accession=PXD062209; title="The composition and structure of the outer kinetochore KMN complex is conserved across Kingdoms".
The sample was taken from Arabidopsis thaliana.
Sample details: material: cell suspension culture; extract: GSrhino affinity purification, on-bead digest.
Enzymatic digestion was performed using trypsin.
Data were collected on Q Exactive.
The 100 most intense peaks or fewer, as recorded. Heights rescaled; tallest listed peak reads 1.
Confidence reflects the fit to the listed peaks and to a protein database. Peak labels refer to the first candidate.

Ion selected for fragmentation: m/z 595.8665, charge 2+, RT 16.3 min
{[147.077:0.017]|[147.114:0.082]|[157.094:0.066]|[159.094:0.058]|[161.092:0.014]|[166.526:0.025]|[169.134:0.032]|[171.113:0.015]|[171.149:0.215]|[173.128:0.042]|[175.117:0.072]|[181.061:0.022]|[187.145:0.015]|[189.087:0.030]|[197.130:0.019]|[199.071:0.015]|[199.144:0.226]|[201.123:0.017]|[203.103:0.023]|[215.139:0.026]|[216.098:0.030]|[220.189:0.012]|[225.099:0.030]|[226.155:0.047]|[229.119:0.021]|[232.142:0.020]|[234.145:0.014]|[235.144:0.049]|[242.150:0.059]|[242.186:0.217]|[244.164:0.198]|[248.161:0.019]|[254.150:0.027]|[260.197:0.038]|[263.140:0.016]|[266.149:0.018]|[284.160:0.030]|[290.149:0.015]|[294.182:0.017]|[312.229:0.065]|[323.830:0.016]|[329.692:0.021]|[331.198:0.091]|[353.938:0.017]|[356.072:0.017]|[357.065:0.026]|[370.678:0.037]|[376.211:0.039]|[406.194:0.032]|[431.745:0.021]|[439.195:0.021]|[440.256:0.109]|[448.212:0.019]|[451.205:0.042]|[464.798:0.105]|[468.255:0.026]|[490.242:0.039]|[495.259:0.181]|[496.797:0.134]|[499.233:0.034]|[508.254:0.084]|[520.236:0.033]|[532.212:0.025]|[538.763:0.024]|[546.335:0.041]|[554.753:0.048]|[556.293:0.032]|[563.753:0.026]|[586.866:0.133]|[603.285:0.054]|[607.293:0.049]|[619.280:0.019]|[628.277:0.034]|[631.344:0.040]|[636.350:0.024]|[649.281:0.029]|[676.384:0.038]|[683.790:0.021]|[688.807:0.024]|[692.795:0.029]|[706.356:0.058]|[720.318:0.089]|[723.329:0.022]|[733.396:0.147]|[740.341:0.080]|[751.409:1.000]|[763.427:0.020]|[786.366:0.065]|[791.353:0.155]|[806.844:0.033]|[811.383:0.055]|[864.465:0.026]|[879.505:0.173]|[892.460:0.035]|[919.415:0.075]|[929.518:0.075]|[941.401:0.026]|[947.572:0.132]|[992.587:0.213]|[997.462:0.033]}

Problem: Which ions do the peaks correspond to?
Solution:
y(1)	147.114
y(2)	244.164
y(3)	331.198
y(4)	468.255
y(7)	751.409
y(7)²⁺	376.211
y(8)	879.505
y(8)²⁺	440.256
y(9)	992.587
y(9)²⁺	496.797
y(10)²⁺	546.335
b(2)	199.144
b(3)	312.229
b(9)	947.572
y(2)-H2O	226.155
y(6)-H2O	636.350
y(7)-H2O	733.396
y(8)-NH3²⁺	431.745
a(2)	171.149
prec-H2O²⁺	586.866
PV-CO internal	169.134
PV internal	197.130
SH internal	225.099
LK internal	242.186
PVS-H2O internal	266.149
PVS internal	284.160
PVSHS internal	508.254

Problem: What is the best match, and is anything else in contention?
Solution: VVLKPVSHSPK
Reliability: 99%

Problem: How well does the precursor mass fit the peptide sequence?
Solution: The m/z should be 595.8664 in theory, so the error is +0.1 ppm.

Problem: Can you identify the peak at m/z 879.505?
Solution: The signal at m/z 879.505 is annotated y(8): the last 8 residues (KPVSHSPK), charge 1+.

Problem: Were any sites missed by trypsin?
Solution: No.